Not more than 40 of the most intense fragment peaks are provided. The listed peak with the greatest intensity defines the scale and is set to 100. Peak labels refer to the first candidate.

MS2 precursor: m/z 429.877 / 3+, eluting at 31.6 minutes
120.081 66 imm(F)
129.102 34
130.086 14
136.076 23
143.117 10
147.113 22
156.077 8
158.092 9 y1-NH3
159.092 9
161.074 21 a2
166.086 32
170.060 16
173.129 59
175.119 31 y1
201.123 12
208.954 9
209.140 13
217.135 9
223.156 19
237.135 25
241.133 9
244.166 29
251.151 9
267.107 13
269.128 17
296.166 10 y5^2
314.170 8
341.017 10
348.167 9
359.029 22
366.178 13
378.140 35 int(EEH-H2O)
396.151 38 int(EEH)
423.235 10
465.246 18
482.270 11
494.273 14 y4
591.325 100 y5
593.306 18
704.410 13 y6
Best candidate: GMEEHIPTAFR (0.45); else GMEEHIPATFR (0.35); else anything else (0.20)
The evidence is split between these peptides.

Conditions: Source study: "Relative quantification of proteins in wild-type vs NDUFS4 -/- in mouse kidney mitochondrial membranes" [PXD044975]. The origin of the sample is Mus musculus. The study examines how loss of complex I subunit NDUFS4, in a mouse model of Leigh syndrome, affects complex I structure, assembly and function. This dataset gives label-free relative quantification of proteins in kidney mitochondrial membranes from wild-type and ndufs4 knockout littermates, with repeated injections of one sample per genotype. Sample details: material: kidney mitochondrial membranes; genotype: wild type; health: healthy; time: age 4-5 weeks. Proteolysis was carried out with trypsin. Spectra from Q Exactive HF, fragmentation method HCD.